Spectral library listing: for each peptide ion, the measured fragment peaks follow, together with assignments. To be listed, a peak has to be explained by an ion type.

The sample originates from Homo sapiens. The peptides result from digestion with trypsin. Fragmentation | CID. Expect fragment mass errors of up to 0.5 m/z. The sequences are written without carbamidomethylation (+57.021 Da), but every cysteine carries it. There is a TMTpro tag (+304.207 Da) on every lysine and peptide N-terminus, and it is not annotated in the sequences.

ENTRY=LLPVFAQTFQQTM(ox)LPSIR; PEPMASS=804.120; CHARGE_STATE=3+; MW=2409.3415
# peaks
472.28 / 100 y4
970.51 / 51 b14 2+
733.67 / 35 y12 2+
473.26 / 32 y4 13C
585.36 / 32 y5
904.48 / 29 b13-H2O 2+
961.51 / 28 y8
531.38 / 21 b2
913.96 / 16 b13 2+
833.40 / 15 y7
652.35 / 14 b9-H2O 2+
839.93 / 13 b12 2+
727.50 / 13 b4
789.42 / 12 b11 2+
586.39 / 11 y5 13C
945.66 / 10 b6
962.41 / 10 y8 13C
418.34 / 10 b1
1073.66 / 10 b7
732.39 / 10 y6
1321.80 / 9 b9
830.94 / 8 b12-H2O 2+
834.47 / 8 y7 13C
1109.50 / 8 b17-H2O 2+
1089.60 / 7 y9
532.32 / 7 b2 13C
Probability correct: 0.99